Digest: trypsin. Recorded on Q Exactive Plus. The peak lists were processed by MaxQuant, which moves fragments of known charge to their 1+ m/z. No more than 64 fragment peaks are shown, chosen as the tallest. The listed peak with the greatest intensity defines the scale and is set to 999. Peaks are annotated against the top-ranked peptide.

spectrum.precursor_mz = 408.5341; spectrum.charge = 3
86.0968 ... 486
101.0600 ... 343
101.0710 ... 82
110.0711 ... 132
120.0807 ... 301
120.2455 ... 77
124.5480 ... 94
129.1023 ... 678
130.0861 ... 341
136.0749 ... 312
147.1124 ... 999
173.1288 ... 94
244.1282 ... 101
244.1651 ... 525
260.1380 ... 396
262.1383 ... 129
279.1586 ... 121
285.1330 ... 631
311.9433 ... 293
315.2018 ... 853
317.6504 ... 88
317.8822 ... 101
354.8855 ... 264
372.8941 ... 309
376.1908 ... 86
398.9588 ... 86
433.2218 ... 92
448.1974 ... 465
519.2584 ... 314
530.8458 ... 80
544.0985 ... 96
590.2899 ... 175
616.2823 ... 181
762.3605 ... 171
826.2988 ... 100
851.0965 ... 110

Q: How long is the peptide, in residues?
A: The peptide is 11 residues long.

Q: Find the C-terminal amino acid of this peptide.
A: Lysine [K].

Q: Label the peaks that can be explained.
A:
| m/z | ion |
|---|---|
| 147.1124 | y1+ +K |
| 315.2018 | y3+ +PA |
| 519.2584 | y5+ +GM(+15.99) |
| 260.1380 | y5++ |
| 590.2899 | y6+ +A |
| 285.1330 | b2+ +FH |
| 448.1974 | b3+ +Y |
| 317.6504 | b5++ +VS |
| 762.3605 | b7+ +AG |
| 129.1023 | y1-H2O+ |
| 130.0861 | y1-NH3+ |
| 616.2823 | b5-H2O+ |
| 110.0711 | immonium H |
| 120.0807 | immonium F |
| 136.0749 | immonium Y |

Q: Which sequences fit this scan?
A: FHYVSAGM(+15.99)PAK
How sure: secure, 99%
Other candidates: none found

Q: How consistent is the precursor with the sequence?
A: The deviation from the calculated m/z of 408.5341 is 0.0 ppm.

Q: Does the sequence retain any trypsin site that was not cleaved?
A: Missed cleavages: none.

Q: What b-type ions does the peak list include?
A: b2, b3, b5 and b7.

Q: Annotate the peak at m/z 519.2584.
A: The annotation at m/z 519.2584 is y5+, which stands for the last 5 residues (GMPAK), charge 1+.